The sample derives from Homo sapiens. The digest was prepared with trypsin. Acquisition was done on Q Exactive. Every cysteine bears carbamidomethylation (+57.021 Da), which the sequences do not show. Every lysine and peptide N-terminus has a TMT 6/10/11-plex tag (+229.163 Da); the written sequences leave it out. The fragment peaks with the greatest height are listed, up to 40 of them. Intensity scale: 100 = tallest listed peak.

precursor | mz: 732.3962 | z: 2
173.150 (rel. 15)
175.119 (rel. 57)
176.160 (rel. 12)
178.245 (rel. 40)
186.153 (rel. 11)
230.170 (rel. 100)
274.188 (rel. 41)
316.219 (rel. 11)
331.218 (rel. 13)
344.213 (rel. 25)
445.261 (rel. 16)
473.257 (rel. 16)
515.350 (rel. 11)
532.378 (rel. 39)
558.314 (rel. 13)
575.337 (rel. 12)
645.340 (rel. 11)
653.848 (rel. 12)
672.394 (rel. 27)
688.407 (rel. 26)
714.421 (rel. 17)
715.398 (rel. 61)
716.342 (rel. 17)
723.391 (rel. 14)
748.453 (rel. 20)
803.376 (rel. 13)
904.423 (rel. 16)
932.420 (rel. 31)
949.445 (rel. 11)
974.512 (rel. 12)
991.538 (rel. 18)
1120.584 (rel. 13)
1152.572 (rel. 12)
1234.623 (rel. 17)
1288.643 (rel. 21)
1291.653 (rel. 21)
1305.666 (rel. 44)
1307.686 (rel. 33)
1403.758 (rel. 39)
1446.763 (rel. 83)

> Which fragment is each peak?
175.119 y1; 532.378 y2; 748.453 y4; 991.538 y6; 1120.584 y7; 344.213 b1; 473.257 b2; 716.342 b4; 803.376 b5; 932.420 b6; 645.340 b7++; 515.350 y2-NH3; 974.512 y6-NH3; 316.219 a1; 445.261 a2; 904.423 a6; 723.391 precursor-H2O++; 230.170 whole tag

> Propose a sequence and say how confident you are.
#1 NENESEKR, near certain, 99%

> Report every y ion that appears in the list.
y1, y2, y4, y6 and y7.